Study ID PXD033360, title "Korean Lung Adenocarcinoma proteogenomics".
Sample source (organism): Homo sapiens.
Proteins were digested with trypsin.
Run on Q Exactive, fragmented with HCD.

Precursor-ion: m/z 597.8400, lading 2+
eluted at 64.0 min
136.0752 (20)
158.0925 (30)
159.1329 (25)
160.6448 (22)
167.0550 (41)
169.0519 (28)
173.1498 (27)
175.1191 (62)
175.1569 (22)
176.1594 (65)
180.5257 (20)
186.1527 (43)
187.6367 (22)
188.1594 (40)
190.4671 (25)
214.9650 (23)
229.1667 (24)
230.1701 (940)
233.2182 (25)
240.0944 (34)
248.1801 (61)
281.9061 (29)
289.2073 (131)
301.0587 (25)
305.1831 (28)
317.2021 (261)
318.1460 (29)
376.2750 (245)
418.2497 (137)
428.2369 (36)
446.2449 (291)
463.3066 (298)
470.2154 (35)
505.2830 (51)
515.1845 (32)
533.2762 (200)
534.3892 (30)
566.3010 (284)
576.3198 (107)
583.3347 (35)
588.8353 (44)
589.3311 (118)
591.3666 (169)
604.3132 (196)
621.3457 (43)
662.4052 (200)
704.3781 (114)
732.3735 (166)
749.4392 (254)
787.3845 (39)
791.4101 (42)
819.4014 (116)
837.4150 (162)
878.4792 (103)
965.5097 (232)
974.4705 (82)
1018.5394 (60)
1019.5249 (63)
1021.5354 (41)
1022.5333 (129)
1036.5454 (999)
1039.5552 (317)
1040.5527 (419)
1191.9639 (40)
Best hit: [TMT6plex]-SESAQSK[TMT6plex] [secure]
Chemical formula: C44[13C]8H89N11[15N]2O18 | Theoretical neutral mass: 1193.6658 Da | Error: -0.3 ppm | Backbone bonds with an ion: 6 of 6 | Measured neutral mass: 1193.665 Da | Residues whose order the peaks leave open: none
Ion assignments: tag ion = 230.1701 | a1+ = 289.2073 | b1+ = 317.2021 | y1+ = 376.2750 | a2+ = 418.2497 | b2-H2O+ = 428.2369 | b2+ = 446.2449 | y2+ = 463.3066 | a3+ = 505.2830 | b3+ = 533.2762 | a4+ = 576.3198 | p-H2O++ = 588.8353 | p-NH3++ = 589.3311 | y3+ = 591.3666 | b4+ = 604.3132 | y4+ = 662.4052 | a5+ = 704.3781 | b5+ = 732.3735 | y5+ = 749.4392 | a6+ = 791.4101 | b6+ = 819.4014 | y6+ = 878.4792